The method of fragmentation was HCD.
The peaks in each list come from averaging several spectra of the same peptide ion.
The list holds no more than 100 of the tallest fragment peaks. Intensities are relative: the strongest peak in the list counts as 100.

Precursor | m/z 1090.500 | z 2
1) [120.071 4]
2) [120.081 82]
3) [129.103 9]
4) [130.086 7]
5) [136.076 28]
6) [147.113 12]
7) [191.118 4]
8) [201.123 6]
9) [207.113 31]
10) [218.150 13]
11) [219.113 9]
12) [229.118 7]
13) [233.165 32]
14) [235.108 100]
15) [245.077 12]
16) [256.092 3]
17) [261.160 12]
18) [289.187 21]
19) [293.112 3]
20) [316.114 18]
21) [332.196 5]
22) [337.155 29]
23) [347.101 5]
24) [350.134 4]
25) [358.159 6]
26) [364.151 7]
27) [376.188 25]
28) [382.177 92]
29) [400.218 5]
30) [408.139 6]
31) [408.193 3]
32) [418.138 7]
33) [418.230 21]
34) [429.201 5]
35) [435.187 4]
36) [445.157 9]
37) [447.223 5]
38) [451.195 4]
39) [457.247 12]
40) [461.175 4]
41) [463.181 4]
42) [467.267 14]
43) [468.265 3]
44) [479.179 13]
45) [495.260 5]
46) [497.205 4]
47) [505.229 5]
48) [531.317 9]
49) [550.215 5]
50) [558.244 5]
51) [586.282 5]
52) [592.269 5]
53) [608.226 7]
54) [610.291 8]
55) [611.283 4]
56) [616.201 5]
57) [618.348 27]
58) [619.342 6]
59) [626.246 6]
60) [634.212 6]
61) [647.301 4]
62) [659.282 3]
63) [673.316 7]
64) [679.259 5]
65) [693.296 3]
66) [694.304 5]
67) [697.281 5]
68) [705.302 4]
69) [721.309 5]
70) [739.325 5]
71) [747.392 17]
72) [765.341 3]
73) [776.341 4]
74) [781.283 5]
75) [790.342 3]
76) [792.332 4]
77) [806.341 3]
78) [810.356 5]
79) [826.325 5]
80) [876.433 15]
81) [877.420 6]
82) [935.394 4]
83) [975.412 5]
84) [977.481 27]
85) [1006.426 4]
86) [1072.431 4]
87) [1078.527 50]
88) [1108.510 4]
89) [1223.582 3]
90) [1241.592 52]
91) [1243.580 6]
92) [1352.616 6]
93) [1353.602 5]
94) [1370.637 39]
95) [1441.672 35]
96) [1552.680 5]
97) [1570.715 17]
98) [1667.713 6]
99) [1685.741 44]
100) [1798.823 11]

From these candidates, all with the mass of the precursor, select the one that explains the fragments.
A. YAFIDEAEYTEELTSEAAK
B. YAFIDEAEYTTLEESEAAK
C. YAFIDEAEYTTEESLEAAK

Chosen: C (YAFIDEAEYTTEESLEAAK).

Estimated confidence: 99%
What each peak is: 120.081 -> immonium F, 129.103 -> y1-H2O, 130.086 -> y1-NH3, 136.076 -> immonium Y, 147.113 -> y1, 191.118 -> internal AF-CO, 201.123 -> y2-NH3, 207.113 -> a2, 218.150 -> y2, 219.113 -> internal AF, 229.118 -> internal ID, 233.165 -> internal FI-CO, 235.108 -> b2, 245.077 -> internal DE, 261.160 -> internal FI, 289.187 -> y3, 293.112 -> internal EY, 316.114 -> internal DEA, 332.196 -> internal AFI, 358.159 -> internal IDE, 364.151 -> internal AEY, 376.188 -> internal FID, 382.177 -> b3, 400.218 -> y4-H2O, 418.230 -> y4, 429.201 -> internal IDEA, 445.157 -> internal DEAE, 447.223 -> internal AFID, 467.267 -> a4, 468.265 -> a4 M+1, 495.260 -> b4, 505.229 -> internal FIDE, 531.317 -> y5, 610.291 -> b5, 618.348 -> y6, 619.342 -> y6 M+1, 739.325 -> b6, 747.392 -> y7, 876.433 -> y8, 977.481 -> y9, 1078.527 -> y10, 1223.582 -> y11-H2O, 1241.592 -> y11, 1352.616 -> y12-H2O, 1353.602 -> y12-NH3, 1370.637 -> y12, 1441.672 -> y13, 1570.715 -> y14, 1685.741 -> y15, 1798.823 -> y16